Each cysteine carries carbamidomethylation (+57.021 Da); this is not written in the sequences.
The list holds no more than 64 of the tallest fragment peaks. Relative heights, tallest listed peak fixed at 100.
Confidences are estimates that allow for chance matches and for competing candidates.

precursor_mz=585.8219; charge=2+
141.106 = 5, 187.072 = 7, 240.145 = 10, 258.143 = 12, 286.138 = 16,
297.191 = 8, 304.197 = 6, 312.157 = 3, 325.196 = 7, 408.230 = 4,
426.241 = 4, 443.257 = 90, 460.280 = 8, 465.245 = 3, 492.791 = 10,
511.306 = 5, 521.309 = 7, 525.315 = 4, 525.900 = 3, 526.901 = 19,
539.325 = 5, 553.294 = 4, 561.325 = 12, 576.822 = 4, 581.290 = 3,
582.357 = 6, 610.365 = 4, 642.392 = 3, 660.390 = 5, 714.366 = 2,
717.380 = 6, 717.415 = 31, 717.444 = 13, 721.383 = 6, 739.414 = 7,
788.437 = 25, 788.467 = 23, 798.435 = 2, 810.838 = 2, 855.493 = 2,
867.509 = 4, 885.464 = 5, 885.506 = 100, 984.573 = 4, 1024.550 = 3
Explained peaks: 460.280 y4+ | 561.325 y5+ | 660.390 y6+ | 717.415 y7+ | 885.506 y9+ | 443.257 y9++ | 984.573 y10+ | 492.791 y10++ | 187.072 b2+ | 286.138 b3+ | 258.143 a3+ | 576.822 parent-H2O++ | 312.157 internal-DVP
Putative peptide: ADVPAGVTLAEK (confident)
Mass error: +0.0 ppm; Cleavages seen: 6 of 11; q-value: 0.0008; From protein: Periplasmic oligopeptide-binding protein OppA (oppA, P23843); Protein positions: 27-38; Organism: Escherichia coli; Measured neutral mass: 1169.629 Da; Termini: one end was not made by the enzyme; Residues the ladder does not order: A1-D2, P4-A5, L9-K12

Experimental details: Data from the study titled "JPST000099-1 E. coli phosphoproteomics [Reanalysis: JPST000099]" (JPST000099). The biological material was derived from Escherichia coli. Experimental condition: extract: phosphopeptide enrichment. Digest: trypsin. Instrument = TripleTOF 5600.